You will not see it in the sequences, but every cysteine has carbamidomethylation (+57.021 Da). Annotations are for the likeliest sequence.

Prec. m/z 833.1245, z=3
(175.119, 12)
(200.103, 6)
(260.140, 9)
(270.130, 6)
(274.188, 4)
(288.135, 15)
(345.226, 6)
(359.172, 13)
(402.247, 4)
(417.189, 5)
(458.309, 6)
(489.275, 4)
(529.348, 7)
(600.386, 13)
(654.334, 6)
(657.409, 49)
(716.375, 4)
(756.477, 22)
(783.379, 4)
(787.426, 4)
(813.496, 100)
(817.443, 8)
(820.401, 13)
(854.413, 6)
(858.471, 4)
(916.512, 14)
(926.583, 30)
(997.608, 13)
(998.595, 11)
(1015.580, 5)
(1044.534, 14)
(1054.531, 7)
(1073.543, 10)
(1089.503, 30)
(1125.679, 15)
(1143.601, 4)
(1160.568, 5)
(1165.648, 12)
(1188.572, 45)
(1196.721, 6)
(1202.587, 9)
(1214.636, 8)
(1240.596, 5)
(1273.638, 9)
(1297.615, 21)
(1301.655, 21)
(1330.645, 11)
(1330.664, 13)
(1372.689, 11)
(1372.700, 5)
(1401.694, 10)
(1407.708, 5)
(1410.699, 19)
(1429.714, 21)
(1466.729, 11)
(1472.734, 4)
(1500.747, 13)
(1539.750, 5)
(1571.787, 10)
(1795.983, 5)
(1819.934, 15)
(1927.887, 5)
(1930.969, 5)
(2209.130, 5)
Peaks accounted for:
y1: 175.119
y2: 274.188
y3: 345.226
y4: 458.309
y5: 529.348
y6: 600.386
y7: 657.409
y8: 756.477
y9: 813.496
y10: 926.583
y11: 997.608
y13: 1125.679
y14: 1196.721
b7: 820.401
b10: 1089.503
b11: 1188.572
b12: 1301.655
b13: 1372.689
b14: 1429.714
b15: 1500.747
b16: 1571.787
AGA internal: 200.103
Candidate sequences:
* VYTGVHYPGDVLAGAALGVGAALAVR: 99%
Elemental formula: C114H181N31O32
Matched intensity: 57%
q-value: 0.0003
Taxon: Streptomyces rimosus
Neutral mass: 2496.352 Da
Residues whose order the peaks leave open: V1-Y7, P8-D10

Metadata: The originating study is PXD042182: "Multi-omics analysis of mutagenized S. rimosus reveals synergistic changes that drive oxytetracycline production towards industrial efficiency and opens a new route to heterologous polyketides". Derived from Streptomyces rimosus subsp. rimosus. Experimental condition: material: cells. Digestion protease: trypsin. Analysis was carried out on Q Exactive HF. The peak lists were processed by MaxQuant, which moves fragments of known charge to their 1+ m/z.